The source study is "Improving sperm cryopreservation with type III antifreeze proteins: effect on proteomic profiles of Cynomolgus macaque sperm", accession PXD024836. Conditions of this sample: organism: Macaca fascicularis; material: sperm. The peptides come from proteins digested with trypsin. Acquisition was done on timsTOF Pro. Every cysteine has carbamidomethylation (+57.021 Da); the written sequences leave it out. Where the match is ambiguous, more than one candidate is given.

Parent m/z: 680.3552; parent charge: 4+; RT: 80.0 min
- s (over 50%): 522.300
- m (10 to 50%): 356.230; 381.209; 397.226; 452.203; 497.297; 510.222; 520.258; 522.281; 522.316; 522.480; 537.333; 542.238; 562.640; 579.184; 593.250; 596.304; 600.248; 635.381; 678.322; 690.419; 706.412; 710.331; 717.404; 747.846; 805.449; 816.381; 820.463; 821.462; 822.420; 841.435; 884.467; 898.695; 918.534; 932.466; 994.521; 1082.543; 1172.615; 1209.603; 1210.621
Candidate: VSPETVDSVIIGNVVQSSSNAIYLAR, 60%
Peak assignments:
* 522.300 = y_4+
* 635.381 = y_5+
* 706.412 = y_6+
* 820.463 = y_7+
* 994.521 = y_9+
* 1209.603 = y_11+
* 596.304 = y_11-H2O++
* 710.331 = b_7-H2O+
* 542.238 = int. PETVD
* 821.462 = y_7+ iso1